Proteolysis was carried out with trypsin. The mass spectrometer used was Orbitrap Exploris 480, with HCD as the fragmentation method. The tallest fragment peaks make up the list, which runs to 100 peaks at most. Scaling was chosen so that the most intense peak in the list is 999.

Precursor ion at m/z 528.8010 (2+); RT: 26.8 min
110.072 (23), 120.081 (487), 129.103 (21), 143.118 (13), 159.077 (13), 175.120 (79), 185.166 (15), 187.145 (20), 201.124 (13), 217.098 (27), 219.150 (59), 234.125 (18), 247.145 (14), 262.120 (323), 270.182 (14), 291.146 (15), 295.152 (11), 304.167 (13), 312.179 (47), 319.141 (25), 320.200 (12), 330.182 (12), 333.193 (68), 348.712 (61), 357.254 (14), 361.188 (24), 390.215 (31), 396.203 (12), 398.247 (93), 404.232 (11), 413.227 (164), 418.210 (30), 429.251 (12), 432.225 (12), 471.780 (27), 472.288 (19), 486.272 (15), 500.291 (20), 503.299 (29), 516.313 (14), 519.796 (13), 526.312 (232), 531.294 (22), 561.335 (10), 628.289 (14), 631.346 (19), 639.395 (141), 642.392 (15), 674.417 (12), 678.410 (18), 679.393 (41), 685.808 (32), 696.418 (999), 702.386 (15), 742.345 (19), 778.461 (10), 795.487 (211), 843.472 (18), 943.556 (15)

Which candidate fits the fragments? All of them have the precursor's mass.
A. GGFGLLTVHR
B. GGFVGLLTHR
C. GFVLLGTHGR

Option B, GGFVGLLTHR.

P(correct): 90%
Identified fragments:
imm(H): 110.072
imm(F): 120.081
y1: 175.120
int FV-CO: 219.150
a3: 234.125
int FV: 247.145
b3: 262.120
int VGL: 270.182
y2-NH3: 295.152
int GFV: 304.167
y2: 312.179
y5^2: 320.200
a4: 333.193
y6^2: 348.712
b4: 361.188
a5: 390.215
y3-NH3: 396.203
y7^2: 398.247
y3: 413.227
b5: 418.210
y8^2: 471.780
y9^2: 500.291
a6: 503.299
parent-H2O^2: 519.796
y4: 526.312
b6: 531.294
y5: 639.395
y6-H2O: 678.410
y6-NH3: 679.393
y6: 696.418
y7-NH3: 778.461
y7: 795.487